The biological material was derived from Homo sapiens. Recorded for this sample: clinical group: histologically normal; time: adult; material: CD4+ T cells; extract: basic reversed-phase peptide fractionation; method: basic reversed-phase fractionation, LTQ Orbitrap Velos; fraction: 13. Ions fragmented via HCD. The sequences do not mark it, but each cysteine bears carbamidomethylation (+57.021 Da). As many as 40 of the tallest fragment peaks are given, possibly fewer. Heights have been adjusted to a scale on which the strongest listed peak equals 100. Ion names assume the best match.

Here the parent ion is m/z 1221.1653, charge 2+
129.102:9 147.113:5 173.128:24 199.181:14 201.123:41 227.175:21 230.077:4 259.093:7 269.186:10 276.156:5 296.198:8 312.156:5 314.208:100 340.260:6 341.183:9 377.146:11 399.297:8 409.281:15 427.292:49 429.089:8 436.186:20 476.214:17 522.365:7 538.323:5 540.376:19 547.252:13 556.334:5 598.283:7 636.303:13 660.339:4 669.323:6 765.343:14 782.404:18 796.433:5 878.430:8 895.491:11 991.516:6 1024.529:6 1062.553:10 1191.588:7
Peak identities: y1 +K = 147.11, y2 +E = 276.16, y3 +C = 436.19, y5 +SL = 636.30, y6 +E = 765.34, y7 +I = 878.43, y8 +L = 991.52, y9 +A = 1062.55, y10 +E = 1191.59, b2 +SL = 201.12, b3 +L = 314.21, b4 +L = 427.29, b5 +I = 540.38, y1-H2O = 129.10, b3-H2O = 296.20, b4-H2O = 409.28, b5-H2O = 522.37, a2 = 173.13, a4 = 399.30, LL-CO internal = 199.18, LL internal = 227.18, LLL internal = 340.26, PDK internal = 341.18, PDKQE internal = 598.28, PDKQEA internal = 669.32
First choice: SLLLILEPDKQEALIESLCEK (firm, 99%)
Elemental formula: C108H185N25O36S
Theoretical neutral mass: 2440.3135 Da
Share of listed intensity explained: 77%
Bonds covered: 13 of 20
Source protein: Eukaryotic translation initiation factor 3 subunit M (EIF3M, Q7L2H7)
Organism: Homo sapiens
Precursor neutral mass: 2440.316 Da